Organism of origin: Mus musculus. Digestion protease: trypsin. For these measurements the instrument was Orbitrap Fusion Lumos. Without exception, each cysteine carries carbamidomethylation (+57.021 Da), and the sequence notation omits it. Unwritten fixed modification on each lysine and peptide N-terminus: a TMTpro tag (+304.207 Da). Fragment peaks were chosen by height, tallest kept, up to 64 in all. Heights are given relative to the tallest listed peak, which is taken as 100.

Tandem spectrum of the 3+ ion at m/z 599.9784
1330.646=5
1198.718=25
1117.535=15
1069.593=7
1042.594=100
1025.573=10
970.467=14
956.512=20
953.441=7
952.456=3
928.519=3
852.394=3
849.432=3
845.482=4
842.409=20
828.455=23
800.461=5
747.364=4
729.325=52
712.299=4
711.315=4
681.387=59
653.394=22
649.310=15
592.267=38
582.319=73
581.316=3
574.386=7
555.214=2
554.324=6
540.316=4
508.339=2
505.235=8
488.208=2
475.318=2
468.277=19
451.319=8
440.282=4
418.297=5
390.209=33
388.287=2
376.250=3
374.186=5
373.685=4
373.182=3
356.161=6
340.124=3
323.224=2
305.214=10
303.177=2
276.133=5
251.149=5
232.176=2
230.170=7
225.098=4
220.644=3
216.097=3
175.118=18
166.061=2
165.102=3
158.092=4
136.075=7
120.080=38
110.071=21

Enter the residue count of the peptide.
Peptide length = 12 residues.

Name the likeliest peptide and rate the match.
{"YNVFQIHSDSQR": 0.99}

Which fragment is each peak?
{"imm. H": 110.07, "imm. F": 120.08, "imm. Y": 136.08, "y1-NH3": 158.09, "y1": 175.12, "internal SQ": 216.10, "internal HS": 225.10, "internal IH": 251.15, "internal FQ": 276.13, "y2": 303.18, "intact tag": 305.21, "internal HSD": 340.12, "y6-H2O++": 356.16, "y3-NH3": 373.18, "y3": 390.21, "a1": 440.28, "b1": 468.28, "y4-NH3": 488.21, "y4": 505.24, "a2": 554.32, "b2": 582.32, "y5": 592.27, "a3": 653.39, "b3": 681.39, "y6-H2O": 711.32, "y6-NH3": 712.30, "y6": 729.33, "a4": 800.46, "b4": 828.46, "y7": 842.41, "a5": 928.52, "y8-H2O": 952.46, "y8-NH3": 953.44, "b5": 956.51, "y8": 970.47, "b6": 1069.59, "y9": 1117.54, "y11": 1330.65}